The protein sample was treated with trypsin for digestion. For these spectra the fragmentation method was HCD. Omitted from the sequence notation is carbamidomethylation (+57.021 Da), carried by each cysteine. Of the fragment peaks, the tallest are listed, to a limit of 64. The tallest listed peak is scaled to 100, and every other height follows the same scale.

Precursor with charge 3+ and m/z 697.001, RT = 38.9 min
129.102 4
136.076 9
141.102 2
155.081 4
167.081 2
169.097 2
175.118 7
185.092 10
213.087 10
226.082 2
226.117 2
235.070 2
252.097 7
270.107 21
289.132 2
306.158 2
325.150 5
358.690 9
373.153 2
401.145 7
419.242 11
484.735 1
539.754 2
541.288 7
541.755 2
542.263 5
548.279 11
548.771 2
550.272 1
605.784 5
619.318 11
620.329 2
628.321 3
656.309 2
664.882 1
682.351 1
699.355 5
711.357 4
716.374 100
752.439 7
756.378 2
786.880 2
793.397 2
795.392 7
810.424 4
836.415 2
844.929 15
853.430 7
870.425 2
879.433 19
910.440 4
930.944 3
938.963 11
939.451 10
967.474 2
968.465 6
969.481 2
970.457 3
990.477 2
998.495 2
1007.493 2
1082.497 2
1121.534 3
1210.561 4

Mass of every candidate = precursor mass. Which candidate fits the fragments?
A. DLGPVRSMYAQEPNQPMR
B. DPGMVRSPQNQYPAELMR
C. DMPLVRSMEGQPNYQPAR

Candidate B: DPGMVRSPQNQYPAELMR. Matched b and y ions: 3 for A, 24 for B and 1 for C.

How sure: very strong
Ion assignments: Imm-Y 136.08, int PA-CO 141.10, int PG 155.08, int PA 169.10, y1 175.12, a2 185.09, b2 213.09, int PQ 226.12, b3-H2O 252.10, b3 270.11, y2-NH3 289.13, y2 306.16, y6 2+ 358.69, a4 373.15, b4 401.15, y3 419.24, b9 2+ 484.74, int PGMVR 541.29, b10 2+ 541.76, int PAELM 542.26, y4 548.28, b11 2+ 605.78, y5 619.32, a6 628.32, b6 656.31, y6-NH3 699.36, y6 716.37, y13-NH3 2+ 786.88, y13 2+ 795.39, y14-NH3 2+ 836.42, y14 2+ 844.93, y7 879.43, y15 2+ 910.44, y16 2+ 938.96, b9 968.47, y8-NH3 990.48, y8 1007.49, b10 1082.50, y9 1121.53, b11 1210.56